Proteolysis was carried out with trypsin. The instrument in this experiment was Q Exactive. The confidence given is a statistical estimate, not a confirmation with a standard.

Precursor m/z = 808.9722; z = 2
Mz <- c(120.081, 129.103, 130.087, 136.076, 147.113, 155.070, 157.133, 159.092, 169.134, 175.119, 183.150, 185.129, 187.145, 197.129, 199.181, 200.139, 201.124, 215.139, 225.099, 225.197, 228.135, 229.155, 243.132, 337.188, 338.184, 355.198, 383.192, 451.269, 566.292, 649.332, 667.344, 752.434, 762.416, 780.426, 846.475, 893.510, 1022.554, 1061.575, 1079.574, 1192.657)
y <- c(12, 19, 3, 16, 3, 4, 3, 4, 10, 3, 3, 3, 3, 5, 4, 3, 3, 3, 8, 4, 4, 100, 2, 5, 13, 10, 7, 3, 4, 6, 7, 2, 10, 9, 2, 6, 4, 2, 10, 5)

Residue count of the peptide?
Residues: 15.

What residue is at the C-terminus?
L/I, that is, leucine or isoleucine.

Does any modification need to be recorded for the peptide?
Modifications to report: none.

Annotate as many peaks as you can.
  229.155 y2
  225.099 b2
  338.184 b3
  451.269 b4
  566.292 b5
  667.344 b6
  780.426 b7
  893.510 b8
  1022.554 b9
  1079.574 b10
  1192.657 b11
  649.332 b6-H2O
  762.416 b7-H2O
  1061.575 b10-H2O
  752.434 a7
  169.134 internal-PV-CO
  187.145 internal-TI-CO
  197.129 internal-PV
  215.139 internal-TI
  243.132 internal-LE

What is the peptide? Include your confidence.
* SHLLDTILEGLPVPL - very high

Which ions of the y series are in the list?
y2.

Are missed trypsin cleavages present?
None were missed.

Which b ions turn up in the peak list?
b2, b3, b4, b5, b6, b7, b8, b9, b10 and b11.